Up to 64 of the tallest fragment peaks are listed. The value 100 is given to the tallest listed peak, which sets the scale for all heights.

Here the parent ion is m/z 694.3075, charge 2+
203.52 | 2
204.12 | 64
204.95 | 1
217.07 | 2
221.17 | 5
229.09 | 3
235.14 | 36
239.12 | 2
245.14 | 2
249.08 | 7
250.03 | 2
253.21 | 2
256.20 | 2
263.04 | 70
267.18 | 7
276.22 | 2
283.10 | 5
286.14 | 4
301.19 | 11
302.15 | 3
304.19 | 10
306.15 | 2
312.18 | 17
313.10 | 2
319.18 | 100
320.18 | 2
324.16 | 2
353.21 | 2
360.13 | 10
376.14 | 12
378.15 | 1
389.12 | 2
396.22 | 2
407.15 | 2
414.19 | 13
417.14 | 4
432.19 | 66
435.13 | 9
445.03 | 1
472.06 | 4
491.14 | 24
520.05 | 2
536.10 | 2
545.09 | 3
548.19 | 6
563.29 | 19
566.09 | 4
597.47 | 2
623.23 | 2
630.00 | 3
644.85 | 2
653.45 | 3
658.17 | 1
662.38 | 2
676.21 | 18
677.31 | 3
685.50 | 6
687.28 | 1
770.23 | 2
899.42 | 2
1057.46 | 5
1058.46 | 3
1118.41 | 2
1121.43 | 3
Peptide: EHGTEFLM[Oxidation]DHR
Confidence in the match: high
Molecular formula: C58H86N18O20S
Theoretical neutral mass: 1386.5986 Da
Error: +1.3 ppm
Explained intensity: 8%
Bonds covered: 4 of 10
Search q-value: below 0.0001
Species: Bacillus subtilis
Neutral mass: 1386.600 Da
Labelled peaks:
312.18,y(2)
267.18,b(2)
249.08,b(2)-H2O
685.50,precursor-H2O++
1121.43,y(9)
630.00,y(10)++
536.10,b(5)-H2O
324.16,b(3)
407.15,b(4)-H2O

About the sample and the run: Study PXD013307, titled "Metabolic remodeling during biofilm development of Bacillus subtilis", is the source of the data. This sample is of Bacillus subtilis subsp. subtilis NCIB 3610 = ATCC 6051 = DSM 10 origin. Enzymatic digestion was performed using trypsin. The peptide ions were fragmented by HCD. Fragments were measured at unit resolution, so match them within 0.5 m/z.